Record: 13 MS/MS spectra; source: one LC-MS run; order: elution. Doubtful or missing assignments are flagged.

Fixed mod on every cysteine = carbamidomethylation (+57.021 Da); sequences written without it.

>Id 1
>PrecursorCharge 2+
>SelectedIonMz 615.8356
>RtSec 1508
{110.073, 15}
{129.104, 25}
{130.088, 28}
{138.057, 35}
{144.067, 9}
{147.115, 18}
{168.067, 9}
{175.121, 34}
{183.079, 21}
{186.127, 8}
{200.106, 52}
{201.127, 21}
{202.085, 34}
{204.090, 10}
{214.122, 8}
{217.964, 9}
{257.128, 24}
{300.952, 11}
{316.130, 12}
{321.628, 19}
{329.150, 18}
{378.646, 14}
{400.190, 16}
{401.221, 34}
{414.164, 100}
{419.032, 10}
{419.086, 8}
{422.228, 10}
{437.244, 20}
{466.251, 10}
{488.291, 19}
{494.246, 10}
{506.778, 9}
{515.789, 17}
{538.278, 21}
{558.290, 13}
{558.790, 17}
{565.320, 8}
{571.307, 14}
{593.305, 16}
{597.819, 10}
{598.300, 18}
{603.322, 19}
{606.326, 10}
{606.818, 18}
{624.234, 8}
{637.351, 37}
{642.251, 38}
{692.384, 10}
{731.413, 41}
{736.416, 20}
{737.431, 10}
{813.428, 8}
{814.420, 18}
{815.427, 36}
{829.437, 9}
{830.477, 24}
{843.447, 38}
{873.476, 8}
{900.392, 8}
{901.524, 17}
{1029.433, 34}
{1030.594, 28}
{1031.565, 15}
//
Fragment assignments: [(637.351, "y5"), (401.221, "y3"), (175.121, "y1"), (538.278, "y4"), (736.416, "y6"), (437.244, "y7^2"), (606.818, "parent-NH3^2"), (558.790, "y10^2"), (593.305, "b6"), (110.073, "imm. H"), (606.326, "parent-H2O^2"), (692.384, "b7"), (494.246, "b5"), (829.437, "b8"), (873.476, "y7"), (565.320, "a6")]
Suggested sequence: IGADHVVHPER picked at isotope +1 (0.99)
Bonds covered: 7 of 10 | Residues whose order the peaks leave open: G2-D4, P9-E10

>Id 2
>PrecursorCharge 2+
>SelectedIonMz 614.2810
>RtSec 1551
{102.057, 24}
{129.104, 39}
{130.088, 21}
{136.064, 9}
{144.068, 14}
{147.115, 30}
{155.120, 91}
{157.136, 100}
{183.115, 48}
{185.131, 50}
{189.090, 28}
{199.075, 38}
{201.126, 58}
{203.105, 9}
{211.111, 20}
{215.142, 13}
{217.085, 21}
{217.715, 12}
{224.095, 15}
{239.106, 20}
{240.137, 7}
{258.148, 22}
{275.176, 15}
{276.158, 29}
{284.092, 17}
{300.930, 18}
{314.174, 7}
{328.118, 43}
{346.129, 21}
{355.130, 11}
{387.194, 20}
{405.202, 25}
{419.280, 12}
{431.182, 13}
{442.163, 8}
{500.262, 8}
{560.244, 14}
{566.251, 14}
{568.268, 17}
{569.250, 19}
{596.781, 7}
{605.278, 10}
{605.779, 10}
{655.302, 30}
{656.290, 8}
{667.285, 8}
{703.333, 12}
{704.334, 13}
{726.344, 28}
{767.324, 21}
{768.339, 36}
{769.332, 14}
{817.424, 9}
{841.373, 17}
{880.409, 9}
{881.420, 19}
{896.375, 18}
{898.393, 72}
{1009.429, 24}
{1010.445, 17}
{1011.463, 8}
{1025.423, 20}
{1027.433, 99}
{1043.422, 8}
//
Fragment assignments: [(328.118, "b3-H2O"), (129.104, "y1-H2O"), (199.075, "b2-H2O"), (147.115, "y1"), (189.090, "a2"), (102.057, "imm. E"), (258.148, "y2-NH3"), (346.129, "b3"), (767.324, "y6"), (217.085, "b2"), (130.088, "y1-NH3"), (881.420, "y7 M+1"), (275.176, "y2"), (704.334, "y6-CH4SO M+1"), (703.333, "y6-CH4SO"), (880.409, "y7")]
Suggested sequence: DTEITM[Oxidation]EDQK picked at isotope +2 (0.99)
Bonds covered: 5 of 9 | Residues whose order the peaks leave open: D1-T2, T5-D8

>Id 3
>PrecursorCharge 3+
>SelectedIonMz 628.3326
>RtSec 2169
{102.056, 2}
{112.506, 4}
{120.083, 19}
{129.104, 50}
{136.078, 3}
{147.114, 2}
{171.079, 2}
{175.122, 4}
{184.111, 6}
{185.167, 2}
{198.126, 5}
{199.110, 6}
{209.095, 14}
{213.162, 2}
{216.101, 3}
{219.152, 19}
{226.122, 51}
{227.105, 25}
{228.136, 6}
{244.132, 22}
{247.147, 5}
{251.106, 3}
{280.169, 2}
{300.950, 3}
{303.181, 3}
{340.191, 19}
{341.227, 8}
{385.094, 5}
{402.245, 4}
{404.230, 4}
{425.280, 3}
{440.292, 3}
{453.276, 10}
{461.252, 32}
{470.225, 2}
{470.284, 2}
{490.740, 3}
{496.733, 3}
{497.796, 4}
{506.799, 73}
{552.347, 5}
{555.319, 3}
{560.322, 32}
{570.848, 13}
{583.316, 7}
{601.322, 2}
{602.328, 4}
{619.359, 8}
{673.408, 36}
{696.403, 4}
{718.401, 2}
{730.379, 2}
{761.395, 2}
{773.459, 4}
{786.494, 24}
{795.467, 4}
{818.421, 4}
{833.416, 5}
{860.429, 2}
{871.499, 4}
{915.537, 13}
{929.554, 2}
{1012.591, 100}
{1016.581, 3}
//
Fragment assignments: [(129.104, "y1-H2O"), (120.083, "imm. F"), (219.152, "a2"), (247.147, "b2"), (818.421, "y16^2"), (773.459, "y7"), (1016.581, "y10"), (102.056, "imm. E"), (761.395, "y15^2"), (929.554, "y9"), (147.114, "y1")]
Suggested sequence: FVNTDSTTSGVNVEVGKK picked at isotope +1 (0.80); else something else (0.20)

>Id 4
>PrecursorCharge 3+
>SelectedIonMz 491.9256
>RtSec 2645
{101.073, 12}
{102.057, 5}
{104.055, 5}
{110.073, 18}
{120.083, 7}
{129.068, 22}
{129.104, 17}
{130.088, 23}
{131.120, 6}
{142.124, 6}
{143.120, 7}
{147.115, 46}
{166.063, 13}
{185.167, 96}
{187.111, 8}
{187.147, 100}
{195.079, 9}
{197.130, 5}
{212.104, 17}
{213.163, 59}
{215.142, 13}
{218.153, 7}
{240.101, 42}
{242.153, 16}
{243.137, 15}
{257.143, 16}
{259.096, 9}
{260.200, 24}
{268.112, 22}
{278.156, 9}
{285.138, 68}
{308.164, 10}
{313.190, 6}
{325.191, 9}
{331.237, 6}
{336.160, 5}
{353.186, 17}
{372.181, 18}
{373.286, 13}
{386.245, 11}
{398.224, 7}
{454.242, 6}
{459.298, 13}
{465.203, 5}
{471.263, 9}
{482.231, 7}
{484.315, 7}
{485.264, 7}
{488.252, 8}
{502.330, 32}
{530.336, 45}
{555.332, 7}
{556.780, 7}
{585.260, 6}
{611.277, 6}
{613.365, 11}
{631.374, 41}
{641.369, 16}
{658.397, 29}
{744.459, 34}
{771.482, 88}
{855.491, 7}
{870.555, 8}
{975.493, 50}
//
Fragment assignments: [(187.147, "a2"), (975.493, "y9"), (147.115, "y1"), (130.088, "y1-NH3"), (110.073, "imm. H"), (129.104, "y1-H2O"), (215.142, "b2"), (278.156, "y2"), (488.252, "y9^2"), (120.083, "imm. F"), (556.780, "y10^2"), (398.224, "int IFH"), (585.260, "int PEN[Deamidated]GSV"), (102.057, "imm. E"), (104.055, "imm. M"), (197.130, "b2-H2O")]
Suggested sequence: TIFHPEN[Deamidated]GSVIMK (0.65); else something else (0.35)

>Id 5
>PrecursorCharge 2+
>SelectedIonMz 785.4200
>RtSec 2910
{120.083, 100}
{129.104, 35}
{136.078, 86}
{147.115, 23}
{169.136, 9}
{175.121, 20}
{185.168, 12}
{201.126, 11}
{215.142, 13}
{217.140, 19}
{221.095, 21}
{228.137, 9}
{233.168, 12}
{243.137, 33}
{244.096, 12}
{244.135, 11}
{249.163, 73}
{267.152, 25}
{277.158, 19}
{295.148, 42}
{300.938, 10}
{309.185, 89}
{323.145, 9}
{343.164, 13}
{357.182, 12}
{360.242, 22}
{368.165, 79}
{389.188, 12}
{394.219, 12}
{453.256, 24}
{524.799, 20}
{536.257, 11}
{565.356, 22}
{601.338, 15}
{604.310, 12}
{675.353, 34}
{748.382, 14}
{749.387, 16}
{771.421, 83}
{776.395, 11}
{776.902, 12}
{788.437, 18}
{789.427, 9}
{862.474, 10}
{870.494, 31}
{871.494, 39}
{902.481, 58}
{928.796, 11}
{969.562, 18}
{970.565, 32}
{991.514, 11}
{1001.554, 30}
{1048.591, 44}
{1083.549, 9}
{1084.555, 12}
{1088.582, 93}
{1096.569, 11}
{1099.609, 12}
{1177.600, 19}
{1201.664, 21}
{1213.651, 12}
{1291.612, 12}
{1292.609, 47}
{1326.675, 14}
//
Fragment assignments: [(120.083, "imm. F"), (1088.582, "y10"), (136.078, "imm. Y"), (368.165, "b3"), (902.481, "y8"), (675.353, "y6"), (1001.554, "y9"), (360.242, "y3"), (221.095, "b2"), (1201.664, "y11"), (175.121, "y1"), (788.437, "y7"), (601.338, "y11^2"), (604.310, "y5")]
Suggested sequence: YGFISVNLAEDGKR picked at isotope +1 (0.99)
Bonds covered: 10 of 13 | Residues whose order the peaks leave open: Y1-G2, E10-D11, G12-K13

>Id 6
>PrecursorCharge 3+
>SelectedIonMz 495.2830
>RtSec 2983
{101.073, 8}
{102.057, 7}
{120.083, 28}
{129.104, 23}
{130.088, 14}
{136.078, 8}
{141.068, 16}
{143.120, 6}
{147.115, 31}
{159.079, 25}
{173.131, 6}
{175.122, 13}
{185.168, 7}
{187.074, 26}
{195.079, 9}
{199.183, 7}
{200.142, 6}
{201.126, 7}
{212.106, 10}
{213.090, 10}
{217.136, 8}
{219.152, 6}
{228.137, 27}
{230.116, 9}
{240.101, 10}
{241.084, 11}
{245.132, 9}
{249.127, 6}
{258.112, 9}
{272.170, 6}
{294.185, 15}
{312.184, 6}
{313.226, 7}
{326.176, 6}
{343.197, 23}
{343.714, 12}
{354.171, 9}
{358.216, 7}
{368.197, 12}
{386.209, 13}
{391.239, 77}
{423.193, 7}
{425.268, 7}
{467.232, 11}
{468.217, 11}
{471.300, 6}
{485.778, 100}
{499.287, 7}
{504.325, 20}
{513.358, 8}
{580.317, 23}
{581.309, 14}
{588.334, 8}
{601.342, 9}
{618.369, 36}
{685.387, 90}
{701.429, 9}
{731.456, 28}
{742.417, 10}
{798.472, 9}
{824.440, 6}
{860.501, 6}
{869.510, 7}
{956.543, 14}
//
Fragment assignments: [(685.387, "y5"), (228.137, "int IGG"), (187.074, "b2"), (159.079, "a2"), (343.197, "y5^2"), (956.543, "y8"), (175.122, "y1"), (798.472, "y6"), (588.334, "y4"), (136.078, "imm. Y"), (425.268, "y3"), (102.057, "imm. E"), (869.510, "y7"), (312.184, "y2")]
Suggested sequence: GEIGGISAIPYIHR picked at isotope +1 (0.99)
Bonds covered: 9 of 13 | Residues whose order the peaks leave open: G1-E2, I3-I6

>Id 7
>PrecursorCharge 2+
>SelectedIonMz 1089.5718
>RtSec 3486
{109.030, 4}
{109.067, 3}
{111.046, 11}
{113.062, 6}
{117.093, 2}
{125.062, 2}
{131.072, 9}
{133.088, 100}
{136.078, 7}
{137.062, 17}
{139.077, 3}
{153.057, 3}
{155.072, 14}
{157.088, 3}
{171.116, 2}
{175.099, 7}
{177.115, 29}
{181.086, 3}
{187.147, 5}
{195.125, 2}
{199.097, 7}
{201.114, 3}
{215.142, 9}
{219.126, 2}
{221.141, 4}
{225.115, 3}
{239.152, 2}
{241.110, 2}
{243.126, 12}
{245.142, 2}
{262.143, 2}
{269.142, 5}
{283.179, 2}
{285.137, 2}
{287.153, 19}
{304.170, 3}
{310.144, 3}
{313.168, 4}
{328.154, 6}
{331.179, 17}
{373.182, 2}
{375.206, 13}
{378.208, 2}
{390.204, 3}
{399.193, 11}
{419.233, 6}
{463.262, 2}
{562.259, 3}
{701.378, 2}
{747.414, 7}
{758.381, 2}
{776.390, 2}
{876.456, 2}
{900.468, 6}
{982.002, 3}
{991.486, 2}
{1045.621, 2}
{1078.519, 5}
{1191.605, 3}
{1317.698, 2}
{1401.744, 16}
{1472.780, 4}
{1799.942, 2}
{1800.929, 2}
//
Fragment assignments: [(1401.744, "y12"), (215.142, "b2"), (747.414, "y6"), (136.078, "imm. Y"), (900.468, "y16^2"), (1078.519, "y9"), (187.147, "a2"), (1472.780, "y13"), (982.002, "y17^2"), (390.204, "y3"), (1191.605, "y10"), (876.456, "y7"), (758.381, "b7-H2O"), (378.208, "b3"), (262.143, "y2"), (701.378, "y12^2"), (776.390, "b7"), (1799.942, "y16"), (991.486, "y8")]
Suggested sequence: TLYPTEAPILSDEPFIQDK picked at isotope +1 (0.99)
Bonds covered: 11 of 18 | Residues whose order the peaks leave open: T1-L2, P4-E6, P8-I9, P14-I16, D18-K19

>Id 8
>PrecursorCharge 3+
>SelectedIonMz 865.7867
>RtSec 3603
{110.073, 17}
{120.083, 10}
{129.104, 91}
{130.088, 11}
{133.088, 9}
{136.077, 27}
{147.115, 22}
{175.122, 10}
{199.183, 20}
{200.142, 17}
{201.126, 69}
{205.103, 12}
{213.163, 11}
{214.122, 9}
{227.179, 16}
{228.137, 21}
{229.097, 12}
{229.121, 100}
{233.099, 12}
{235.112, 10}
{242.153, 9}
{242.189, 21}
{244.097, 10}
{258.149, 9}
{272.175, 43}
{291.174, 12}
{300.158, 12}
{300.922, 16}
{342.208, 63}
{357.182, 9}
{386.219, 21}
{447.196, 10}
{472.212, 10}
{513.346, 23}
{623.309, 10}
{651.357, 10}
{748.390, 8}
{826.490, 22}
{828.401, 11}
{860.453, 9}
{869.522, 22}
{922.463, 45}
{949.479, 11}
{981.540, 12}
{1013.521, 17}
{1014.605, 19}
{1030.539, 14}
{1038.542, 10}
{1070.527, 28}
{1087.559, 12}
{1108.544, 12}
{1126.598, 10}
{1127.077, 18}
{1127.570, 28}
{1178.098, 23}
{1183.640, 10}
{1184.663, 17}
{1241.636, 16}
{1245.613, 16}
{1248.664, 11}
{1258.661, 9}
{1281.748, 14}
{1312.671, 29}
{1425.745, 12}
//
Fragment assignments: [(229.121, "b2"), (129.104, "y1-H2O"), (201.126, "a2"), (342.208, "b3"), (1312.671, "y12"), (1127.570, "y20^2 M+1"), (1070.527, "y19^2"), (513.346, "y5"), (147.115, "y1"), (1127.077, "y20^2"), (110.073, "imm. H"), (1013.521, "y9"), (1241.636, "y11"), (300.158, "int IAD"), (1425.745, "y13"), (130.088, "y1-NH3"), (472.212, "int INED"), (1126.598, "y10"), (447.196, "int ADLM[Oxidation]"), (357.182, "int INE")]
Suggested sequence: DLIINEDDQLIADLM[Oxidation]SEHPVAVK picked at isotope +1 (0.85); else something else (0.15)
Bonds covered: 10 of 22 | Residues whose order the peaks leave open: D1-L2, N5-L10, M15-H18, P19-V22

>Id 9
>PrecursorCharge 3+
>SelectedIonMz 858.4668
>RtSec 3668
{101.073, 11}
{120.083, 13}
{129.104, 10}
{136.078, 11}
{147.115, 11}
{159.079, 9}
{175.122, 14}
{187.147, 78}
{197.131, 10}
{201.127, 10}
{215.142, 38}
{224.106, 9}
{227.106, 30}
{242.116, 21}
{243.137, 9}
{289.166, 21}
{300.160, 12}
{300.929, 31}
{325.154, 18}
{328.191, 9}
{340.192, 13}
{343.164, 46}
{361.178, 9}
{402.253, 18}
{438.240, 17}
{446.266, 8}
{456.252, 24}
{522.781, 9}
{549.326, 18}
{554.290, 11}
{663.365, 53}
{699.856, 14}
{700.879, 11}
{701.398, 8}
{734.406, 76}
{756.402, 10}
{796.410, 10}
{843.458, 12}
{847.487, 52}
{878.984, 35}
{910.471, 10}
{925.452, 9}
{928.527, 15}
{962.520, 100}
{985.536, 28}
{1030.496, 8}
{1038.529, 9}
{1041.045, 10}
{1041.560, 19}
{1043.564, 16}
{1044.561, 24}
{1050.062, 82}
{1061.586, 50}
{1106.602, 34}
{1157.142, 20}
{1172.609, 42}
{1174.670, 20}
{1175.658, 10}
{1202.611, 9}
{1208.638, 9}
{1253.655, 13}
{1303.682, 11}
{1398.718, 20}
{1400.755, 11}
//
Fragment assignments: [(962.520, "y8"), (1050.062, "y18^2"), (187.147, "int TI-CO"), (734.406, "y6"), (663.365, "y5"), (847.487, "y7"), (1061.586, "y9"), (343.164, "b4-H2O"), (1172.609, "b11"), (215.142, "int TI"), (878.984, "y15^2"), (1106.602, "y19^2"), (227.106, "int EP"), (985.536, "y17^2"), (456.252, "b5-H2O"), (1044.561, "y9-NH3"), (242.116, "b3-H2O"), (289.166, "y2"), (1157.142, "y20^2"), (1398.718, "b13"), (1174.670, "y10"), (1041.560, "y18-NH3^2"), (402.253, "y3"), (549.326, "y4"), (1043.564, "b10"), (928.527, "y16^2"), (699.856, "b13^2"), (175.122, "y1"), (120.083, "imm. F"), (340.192, "int PEI"), (843.458, "y14^2"), (300.160, "int DLA"), (700.879, "y12^2"), (1400.755, "y12"), (554.290, "int PEIVD"), (197.131, "int TI-H2O"), (756.402, "b14^2"), (1041.045, "y18-H2O^2"), (159.079, "b2"), (361.178, "b4"), (243.137, "int IE"), (328.191, "int IVD"), (522.781, "y9-NH3^2")]
Suggested sequence: GTTTIENVAREPEIVDLANFLNR picked at isotope +1 (0.99)
Bonds covered: 20 of 22 | Residues whose order the peaks leave open: G1-T2, P12-E13

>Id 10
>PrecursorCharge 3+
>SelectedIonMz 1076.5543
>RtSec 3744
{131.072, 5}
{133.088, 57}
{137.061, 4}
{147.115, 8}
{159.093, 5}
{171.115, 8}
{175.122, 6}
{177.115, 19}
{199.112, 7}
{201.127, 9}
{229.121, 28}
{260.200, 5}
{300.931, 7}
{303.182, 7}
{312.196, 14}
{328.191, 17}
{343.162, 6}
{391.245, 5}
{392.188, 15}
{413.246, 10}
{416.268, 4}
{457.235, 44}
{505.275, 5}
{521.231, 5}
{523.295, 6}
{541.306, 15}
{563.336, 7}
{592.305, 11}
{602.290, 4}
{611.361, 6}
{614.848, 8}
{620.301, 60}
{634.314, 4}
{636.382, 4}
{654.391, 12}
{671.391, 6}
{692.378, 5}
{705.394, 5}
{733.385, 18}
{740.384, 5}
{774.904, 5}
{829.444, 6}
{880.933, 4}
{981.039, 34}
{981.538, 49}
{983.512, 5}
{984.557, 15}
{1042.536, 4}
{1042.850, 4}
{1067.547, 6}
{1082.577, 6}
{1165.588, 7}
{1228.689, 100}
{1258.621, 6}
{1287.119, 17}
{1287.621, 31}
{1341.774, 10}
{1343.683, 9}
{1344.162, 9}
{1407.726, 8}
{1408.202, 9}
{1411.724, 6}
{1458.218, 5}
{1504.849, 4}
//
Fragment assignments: [(1287.621, "y10"), (1287.119, "y21^2"), (541.306, "b6"), (312.196, "b3"), (654.391, "b7"), (413.246, "b4"), (1343.683, "y22^2"), (1407.726, "y24^2"), (171.115, "a2"), (199.112, "b2"), (563.336, "y4"), (1165.588, "y19^2"), (303.182, "y2"), (523.295, "b6-H2O"), (175.122, "y1"), (829.444, "y6"), (1258.621, "y20^2"), (692.378, "y5"), (159.093, "imm. W"), (1458.218, "y25^2"), (636.382, "b7-H2O"), (1042.536, "y27^3"), (416.268, "y3")]
Suggested sequence: TPLTGAIGWTELLNETELNSEQHEFIQR picked at isotope +1 (0.99)
Bonds covered: 15 of 27 | Residues whose order the peaks leave open: G5-A6, T10-L18, N19-Q22

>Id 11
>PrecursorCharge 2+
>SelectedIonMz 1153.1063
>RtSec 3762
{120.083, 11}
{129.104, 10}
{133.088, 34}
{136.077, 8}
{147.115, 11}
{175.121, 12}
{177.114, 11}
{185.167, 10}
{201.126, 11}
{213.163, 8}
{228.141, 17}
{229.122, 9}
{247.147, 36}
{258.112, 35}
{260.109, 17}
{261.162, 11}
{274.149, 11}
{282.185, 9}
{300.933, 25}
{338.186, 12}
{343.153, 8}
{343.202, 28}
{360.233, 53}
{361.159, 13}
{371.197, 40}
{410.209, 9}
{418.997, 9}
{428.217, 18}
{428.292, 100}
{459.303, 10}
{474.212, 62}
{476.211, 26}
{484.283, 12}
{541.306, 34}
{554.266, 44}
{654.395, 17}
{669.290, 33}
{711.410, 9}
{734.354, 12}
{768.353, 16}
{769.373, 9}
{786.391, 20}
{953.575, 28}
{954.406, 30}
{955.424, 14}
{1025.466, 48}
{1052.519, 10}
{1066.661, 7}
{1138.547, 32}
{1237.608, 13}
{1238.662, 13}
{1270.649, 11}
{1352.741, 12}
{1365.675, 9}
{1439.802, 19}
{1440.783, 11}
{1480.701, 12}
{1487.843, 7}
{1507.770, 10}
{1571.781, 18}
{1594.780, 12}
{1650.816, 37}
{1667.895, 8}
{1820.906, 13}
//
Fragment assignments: [(428.292, "y4"), (953.575, "y9"), (1439.802, "y14"), (260.109, "b2"), (361.159, "b3"), (147.115, "y1"), (129.104, "y1-H2O"), (1667.895, "y16"), (136.077, "imm. Y"), (1066.661, "y10")]
Suggested sequence: MQTYLDLSNGDLPTDLVPALK picked at isotope +1 (0.90)
Bonds covered: 8 of 20 | Residues whose order the peaks leave open: M1-Q2, Y4-L5, D6-L7, S8-D11, P13-V17, P18-L20

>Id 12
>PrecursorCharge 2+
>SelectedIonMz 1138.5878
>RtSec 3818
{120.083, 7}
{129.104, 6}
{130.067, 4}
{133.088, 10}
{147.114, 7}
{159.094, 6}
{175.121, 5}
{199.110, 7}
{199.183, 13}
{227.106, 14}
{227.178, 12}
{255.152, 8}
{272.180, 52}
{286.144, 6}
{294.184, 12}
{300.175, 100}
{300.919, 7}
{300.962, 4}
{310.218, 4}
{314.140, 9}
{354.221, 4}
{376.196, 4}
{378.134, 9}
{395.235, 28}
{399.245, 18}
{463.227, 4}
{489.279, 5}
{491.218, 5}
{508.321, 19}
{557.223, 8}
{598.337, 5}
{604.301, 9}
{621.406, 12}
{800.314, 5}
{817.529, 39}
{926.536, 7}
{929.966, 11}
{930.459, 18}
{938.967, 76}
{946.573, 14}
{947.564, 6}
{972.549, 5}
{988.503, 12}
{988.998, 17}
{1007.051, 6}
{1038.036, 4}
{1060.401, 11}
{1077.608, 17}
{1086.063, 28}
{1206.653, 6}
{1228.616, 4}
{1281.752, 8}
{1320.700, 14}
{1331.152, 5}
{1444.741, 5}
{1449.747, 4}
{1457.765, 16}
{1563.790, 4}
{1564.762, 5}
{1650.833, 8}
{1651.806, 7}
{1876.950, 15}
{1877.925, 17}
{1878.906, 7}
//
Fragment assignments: [(300.175, "b2"), (938.967, "y16^2"), (272.180, "a2"), (817.529, "y7"), (395.235, "y3"), (508.321, "y4"), (399.245, "b3"), (930.459, "y16-NH3^2"), (988.998, "y17^2 M+1"), (1077.608, "y9"), (1320.700, "y11"), (227.106, "int PE"), (946.573, "y8"), (199.183, "int LL-CO"), (621.406, "y5"), (988.503, "y17^2"), (227.178, "int LL"), (294.184, "y2"), (929.966, "y16-H2O^2"), (314.140, "int PES"), (1650.833, "y14"), (120.083, "imm. F"), (199.110, "int PE-CO"), (147.114, "y1"), (159.094, "imm. W"), (1206.653, "y10"), (129.104, "y1-H2O"), (1563.790, "y13"), (310.218, "int LVP"), (1449.747, "y12")]
Suggested sequence: WLVPESNENEMEPVLLTFK picked at isotope +1 (0.99)
Bonds covered: 15 of 18 | Residues whose order the peaks leave open: W1-L2, P4-E5, P13-V14

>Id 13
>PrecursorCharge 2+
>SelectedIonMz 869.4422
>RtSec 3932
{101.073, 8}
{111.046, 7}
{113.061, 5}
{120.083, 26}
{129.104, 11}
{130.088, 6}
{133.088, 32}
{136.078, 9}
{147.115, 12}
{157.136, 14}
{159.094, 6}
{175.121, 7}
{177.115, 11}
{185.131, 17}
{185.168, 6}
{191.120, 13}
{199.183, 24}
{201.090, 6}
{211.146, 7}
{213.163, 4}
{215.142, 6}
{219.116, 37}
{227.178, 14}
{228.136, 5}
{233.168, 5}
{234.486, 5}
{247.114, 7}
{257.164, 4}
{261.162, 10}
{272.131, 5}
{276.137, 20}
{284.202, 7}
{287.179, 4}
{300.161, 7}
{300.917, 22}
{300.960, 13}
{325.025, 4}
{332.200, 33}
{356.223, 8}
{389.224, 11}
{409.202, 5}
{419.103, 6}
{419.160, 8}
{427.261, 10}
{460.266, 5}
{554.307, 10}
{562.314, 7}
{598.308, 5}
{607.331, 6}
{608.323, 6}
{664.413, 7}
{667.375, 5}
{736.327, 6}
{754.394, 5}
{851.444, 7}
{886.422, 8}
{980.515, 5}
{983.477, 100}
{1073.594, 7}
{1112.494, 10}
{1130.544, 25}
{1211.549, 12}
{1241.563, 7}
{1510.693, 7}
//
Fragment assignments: [(983.477, "y8"), (219.116, "b2"), (332.200, "b3"), (120.083, "imm. F"), (1130.544, "y9"), (276.137, "int FQ"), (191.120, "a2"), (147.115, "y1"), (129.104, "y1-H2O"), (389.224, "int LFQ"), (261.162, "int FL"), (136.078, "imm. Y"), (886.422, "y7"), (101.073, "imm. Q"), (851.444, "b7"), (1241.563, "y10-NH3"), (607.331, "b5"), (130.088, "y1-NH3"), (754.394, "b6"), (233.168, "int FL-CO")]
Suggested sequence: AFLFQFPPYFACTK picked at isotope +1 (0.90)
Bonds covered: 6 of 13 | Residues whose order the peaks leave open: A1-F2, F4-Q5, P8-T13

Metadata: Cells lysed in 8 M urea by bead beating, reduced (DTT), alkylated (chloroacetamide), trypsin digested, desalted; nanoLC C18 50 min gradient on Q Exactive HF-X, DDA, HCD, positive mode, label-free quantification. Sample details: material: bacterial cells; medium: meat simulation medium; time: exponential growth phase. The digesting enzyme was trypsin. MS/MS on Q Exactive HF-X, fragmentation by HCD.